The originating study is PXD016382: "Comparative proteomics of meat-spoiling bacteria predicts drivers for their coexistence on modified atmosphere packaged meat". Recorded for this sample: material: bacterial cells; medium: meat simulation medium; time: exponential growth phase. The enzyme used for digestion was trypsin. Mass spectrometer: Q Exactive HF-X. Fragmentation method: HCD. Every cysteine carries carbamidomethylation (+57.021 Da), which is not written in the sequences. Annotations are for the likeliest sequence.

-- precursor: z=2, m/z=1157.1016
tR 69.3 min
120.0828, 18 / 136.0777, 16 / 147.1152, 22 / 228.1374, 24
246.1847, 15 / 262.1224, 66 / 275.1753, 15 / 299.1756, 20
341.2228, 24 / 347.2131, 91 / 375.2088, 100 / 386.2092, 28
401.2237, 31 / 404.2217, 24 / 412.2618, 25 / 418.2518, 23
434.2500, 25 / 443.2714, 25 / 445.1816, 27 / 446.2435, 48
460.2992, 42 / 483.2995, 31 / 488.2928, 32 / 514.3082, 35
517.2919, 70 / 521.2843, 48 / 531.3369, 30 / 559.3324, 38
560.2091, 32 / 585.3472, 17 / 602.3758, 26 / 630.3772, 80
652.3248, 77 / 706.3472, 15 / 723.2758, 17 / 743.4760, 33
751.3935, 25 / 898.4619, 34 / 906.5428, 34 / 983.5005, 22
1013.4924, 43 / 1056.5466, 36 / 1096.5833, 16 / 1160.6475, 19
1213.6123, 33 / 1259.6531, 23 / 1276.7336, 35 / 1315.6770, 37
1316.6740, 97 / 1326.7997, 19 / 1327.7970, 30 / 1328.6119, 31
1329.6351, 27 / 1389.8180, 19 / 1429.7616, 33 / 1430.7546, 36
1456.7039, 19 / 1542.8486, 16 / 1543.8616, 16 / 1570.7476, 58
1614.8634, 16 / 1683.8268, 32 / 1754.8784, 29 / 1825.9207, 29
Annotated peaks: y1 +K at 147.1152; y2 +V at 246.1847; y4 +GM at 434.2500; y5 +S at 521.2843; y6 +M at 652.3248; y7 +V at 751.3935; y8 +F at 898.4619; y9 +D at 1013.4924; y11 +SI at 1213.6123; y13 +QD at 1456.7039; y14 +N at 1570.7476; y15 +L at 1683.8268; y16 +A at 1754.8784; y17 +A at 1825.9207; b3 +FGG at 262.1224; b4 +L at 375.2088; b5 +I at 488.2928; b6 +A at 559.3324; b7 +A at 630.3772; a4 at 347.2131; a5 at 460.2992; a6 at 531.3369; a7 at 602.3758; int GGL at 228.1374; int ALN at 299.1756; int GGLI at 341.2228; imm. F at 120.0828
Proposed peptides:
1) FGGLIAALNQDSIDFVMSGMVK, 99%
PTMs: none
Calculated monoisotopic mass: 2312.1545 Da
Bonds covered: 16 of 21
Precursor neutral mass: 2312.189 Da
Stretches of unproven order: F1-G3, Q10-D11, S12-I13, G19-M20